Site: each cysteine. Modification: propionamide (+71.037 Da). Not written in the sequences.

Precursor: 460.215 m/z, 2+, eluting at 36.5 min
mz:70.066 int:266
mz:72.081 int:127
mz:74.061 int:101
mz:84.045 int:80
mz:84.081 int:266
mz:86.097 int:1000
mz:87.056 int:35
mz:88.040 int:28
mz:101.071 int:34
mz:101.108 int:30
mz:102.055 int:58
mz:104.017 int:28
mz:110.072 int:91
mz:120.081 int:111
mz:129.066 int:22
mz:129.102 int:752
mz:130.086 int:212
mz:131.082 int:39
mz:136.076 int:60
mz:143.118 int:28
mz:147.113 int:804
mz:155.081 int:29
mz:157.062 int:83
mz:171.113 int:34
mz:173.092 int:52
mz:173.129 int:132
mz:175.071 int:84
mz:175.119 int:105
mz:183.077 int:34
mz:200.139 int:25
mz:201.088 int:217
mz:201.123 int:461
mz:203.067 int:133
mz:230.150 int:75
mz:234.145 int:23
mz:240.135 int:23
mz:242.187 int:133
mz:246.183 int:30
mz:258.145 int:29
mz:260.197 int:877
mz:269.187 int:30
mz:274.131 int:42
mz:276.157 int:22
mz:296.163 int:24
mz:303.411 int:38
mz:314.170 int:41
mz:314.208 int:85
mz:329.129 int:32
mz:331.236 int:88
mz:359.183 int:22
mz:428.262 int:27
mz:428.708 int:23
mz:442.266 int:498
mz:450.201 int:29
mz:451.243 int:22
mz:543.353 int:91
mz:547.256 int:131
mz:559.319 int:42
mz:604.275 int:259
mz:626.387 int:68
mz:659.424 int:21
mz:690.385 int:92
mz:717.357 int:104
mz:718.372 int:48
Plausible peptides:
1) SDLGPCEK (prob. 99%)
Mods: only the fixed ones | Formula: C37H62N10O15S | Calculated mass: 918.4117 Da | Intensity explained: 51% | Bonds covered: 6 of 7 | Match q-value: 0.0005 | Species: Homo sapiens | Residues whose order the peaks leave open: S1-D2
Fragment ions:
70.066: imm(P)
84.045: imm(E-H2O)
84.081: imm(K-NH3)
86.097: imm(L/I)
88.040: imm(D)
101.108: imm(K)
102.055: imm(E)
129.102: y1-H2O
130.086: y1-NH3
147.113: y1
175.071: a2
203.067: b2
258.145: y2-H2O
274.131: y4^2
276.157: y2
329.129: internal GPC
359.183: y6^2
450.201: y3
547.256: y4
604.275: y5
717.357: y6

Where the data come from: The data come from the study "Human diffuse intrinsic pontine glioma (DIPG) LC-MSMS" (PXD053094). Species sampled: Homo sapiens. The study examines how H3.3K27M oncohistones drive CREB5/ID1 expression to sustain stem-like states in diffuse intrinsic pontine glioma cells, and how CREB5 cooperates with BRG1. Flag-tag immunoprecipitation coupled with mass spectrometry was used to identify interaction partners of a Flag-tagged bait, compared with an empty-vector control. For digestion, trypsin was used. Instrument: Q Exactive HF, HCD.